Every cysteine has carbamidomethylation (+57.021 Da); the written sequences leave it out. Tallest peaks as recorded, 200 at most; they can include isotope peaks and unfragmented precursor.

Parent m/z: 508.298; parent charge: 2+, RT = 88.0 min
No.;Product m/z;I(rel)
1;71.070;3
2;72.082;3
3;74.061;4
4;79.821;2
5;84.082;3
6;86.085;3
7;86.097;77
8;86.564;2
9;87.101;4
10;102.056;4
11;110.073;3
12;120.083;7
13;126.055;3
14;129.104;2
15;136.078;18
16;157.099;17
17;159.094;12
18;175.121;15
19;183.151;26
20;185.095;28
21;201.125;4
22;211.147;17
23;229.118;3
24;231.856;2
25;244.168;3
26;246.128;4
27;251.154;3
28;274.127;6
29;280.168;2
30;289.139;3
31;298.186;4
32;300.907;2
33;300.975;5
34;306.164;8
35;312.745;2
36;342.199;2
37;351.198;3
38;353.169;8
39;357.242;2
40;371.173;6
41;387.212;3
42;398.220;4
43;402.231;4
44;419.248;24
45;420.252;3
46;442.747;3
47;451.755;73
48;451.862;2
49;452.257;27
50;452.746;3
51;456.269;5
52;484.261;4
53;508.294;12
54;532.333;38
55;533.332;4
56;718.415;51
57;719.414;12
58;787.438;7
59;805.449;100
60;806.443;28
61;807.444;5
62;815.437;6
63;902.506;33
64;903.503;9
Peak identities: 175.121 [y1 +R]; 306.164 [y2 +M]; 419.248 [y3 +L]; 532.333 [y4 +I]; 718.415 [y5 +W]; 805.449 [y6 +S]; 902.506 [y7 +P]; 451.755 [y7 2+]; 211.147 [b2 +LP]; 484.261 [b4 +SW]; 289.139 [y2-NH3]; 351.198 [y5-NH3 2+]; 787.438 [y6-H2O]; 442.747 [y7-H2O 2+]; 280.168 [b3-H2O]; 183.151 [a2]; 456.269 [a4]; 508.294 [precursor 2+]; 157.099 [int(PS-CO)]; 185.095 [int(PS)]; 371.173 [int(PSW)]; 86.097 [immonium L/I]; 159.094 [immonium W]; 87.101 [immonium L/I isotope]; 420.252 [y3 isotope]; 452.257 [y7 2+ isotope]; 533.332 [y4 isotope]; 719.414 [y5 isotope]; 903.503 [y7 isotope]
Hits:
1. LPSWILMR (confidence 0.99)
Share of listed intensity explained: 79%; Bonds covered: 7 of 7; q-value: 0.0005; From protein: ATP synthase F(0) complex subunit f, mitochondrial (ATP5MF, P56134); Residues: 26-33; Precursor neutral mass: 1014.581 Da; Peptide ends: one end was not made by the enzyme

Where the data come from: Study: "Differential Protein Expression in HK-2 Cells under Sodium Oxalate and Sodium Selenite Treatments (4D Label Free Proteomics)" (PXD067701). The sample derives from Homo sapiens. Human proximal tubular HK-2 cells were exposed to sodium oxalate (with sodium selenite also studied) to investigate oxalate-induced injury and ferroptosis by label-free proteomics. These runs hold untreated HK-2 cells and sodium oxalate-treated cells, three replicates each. The sample: strain: HK-2; material: cells. Proteolysis was carried out with trypsin. MS instrument: Q Exactive | fragmentation: HCD.